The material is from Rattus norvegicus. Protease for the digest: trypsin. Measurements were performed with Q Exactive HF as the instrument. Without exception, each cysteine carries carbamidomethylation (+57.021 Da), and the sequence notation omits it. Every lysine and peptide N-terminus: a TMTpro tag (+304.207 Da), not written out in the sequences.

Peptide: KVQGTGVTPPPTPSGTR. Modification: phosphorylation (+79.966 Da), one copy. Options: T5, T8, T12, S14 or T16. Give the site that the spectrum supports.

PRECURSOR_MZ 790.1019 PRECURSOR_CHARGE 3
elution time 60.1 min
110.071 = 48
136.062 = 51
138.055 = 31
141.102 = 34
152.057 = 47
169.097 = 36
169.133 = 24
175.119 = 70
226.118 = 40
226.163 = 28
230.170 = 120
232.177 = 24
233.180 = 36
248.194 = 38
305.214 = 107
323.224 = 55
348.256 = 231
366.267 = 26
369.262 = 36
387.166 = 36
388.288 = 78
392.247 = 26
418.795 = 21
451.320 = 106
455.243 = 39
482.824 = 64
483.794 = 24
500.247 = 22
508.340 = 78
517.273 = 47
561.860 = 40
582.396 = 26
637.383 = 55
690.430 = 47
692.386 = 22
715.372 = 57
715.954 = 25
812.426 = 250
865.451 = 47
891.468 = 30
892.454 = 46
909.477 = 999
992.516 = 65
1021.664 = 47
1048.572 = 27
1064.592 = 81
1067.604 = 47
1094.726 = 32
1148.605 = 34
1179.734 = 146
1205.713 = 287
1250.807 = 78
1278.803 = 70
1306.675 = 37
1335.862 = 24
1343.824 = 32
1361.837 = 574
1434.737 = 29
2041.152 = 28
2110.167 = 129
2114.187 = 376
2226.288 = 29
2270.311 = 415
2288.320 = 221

Ion evidence (b5²⁺ at 561.860, b6 at 1179.734 and b7 at 1278.803) fits T8, not T5. For y7 at 715.372, y8 at 812.426 and y9 at 909.477, T8 gives a match and placement on T12 gives none. There is a fit between y7 at 715.372, y8 at 812.426 and y9 at 909.477 and T8, and none between y7 at 715.372, y8 at 812.426 and y9 at 909.477 and S14. KVQGTGVT[Phospho]PPPTPSGTR, modified at T8.

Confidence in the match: 99%
Assignments:
175.12  y1
305.21  intact tag
369.26  b1²⁺
418.80  b2²⁺
455.24  y9²⁺
482.82  b3²⁺
500.25  y5-NH3
517.27  y5
561.86  b5²⁺
715.37  y7
812.43  y8
891.47  y9-H2O
892.45  y9-NH3
909.48  y9
992.52  y10-H3PO4
1021.66  b4
1148.61  y12-H3PO4
1179.73  b6
1250.81  a7
1278.80  b7
1306.68  y14-H3PO4
1361.84  b8-H3PO4
1434.74  y15-H3PO4